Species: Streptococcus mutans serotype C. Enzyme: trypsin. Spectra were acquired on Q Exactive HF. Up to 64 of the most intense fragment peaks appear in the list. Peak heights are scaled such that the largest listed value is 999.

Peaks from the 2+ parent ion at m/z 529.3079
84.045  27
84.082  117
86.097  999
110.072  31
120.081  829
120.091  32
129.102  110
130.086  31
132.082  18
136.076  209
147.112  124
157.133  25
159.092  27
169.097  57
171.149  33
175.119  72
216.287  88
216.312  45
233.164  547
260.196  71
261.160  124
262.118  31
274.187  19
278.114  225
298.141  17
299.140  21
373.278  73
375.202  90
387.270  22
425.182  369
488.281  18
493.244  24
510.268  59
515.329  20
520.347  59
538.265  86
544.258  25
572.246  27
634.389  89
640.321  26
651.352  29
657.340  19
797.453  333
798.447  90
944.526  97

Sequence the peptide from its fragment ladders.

Precursor neutral mass is 1056.601 Da (m/z 529.3079, charge state 2+).

y series, C-terminal end first, starting from the mass of water plus a proton (19.018):
y1 147.112: +128.094 = K
y2 260.196: +113.084 = L/I
y3 373.278: +113.082 = L/I
y4 520.347: +147.069 = F
y5 634.389: +114.042 = N
y6 797.453: +163.064 = Y
y7 944.526: +147.073 = F
Spacing between the final y ion and MH+: 113.08 = L/I

b series read N-terminus first; origin at a proton (1.007):
b2 261.160: +260.153 = possibly F + L/I (order not shown)
b4 538.265: +277.105 = possibly N + Y (order not shown)

Record: peptide LFYNFLIK, matched; mass 1056.601 Da, calculated. Caveat: nothing in these steps tells L from I.

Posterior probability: 99%
Assigned peaks: {"84.08": "imm K-NH3", "86.10": "imm L/I", "120.08": "imm F", "129.10": "y1-H2O", "130.09": "y1-NH3", "136.08": "imm Y", "147.11": "y1", "233.16": "a2", "260.20": "y2", "261.16": "b2", "262.12": "NF internal", "278.11": "YN internal", "373.28": "y3", "375.20": "NFL internal", "425.18": "FYN internal", "510.27": "a4", "520.35": "y4", "538.27": "b4", "572.25": "FYNF internal", "634.39": "y5", "797.45": "y6", "944.53": "y7"}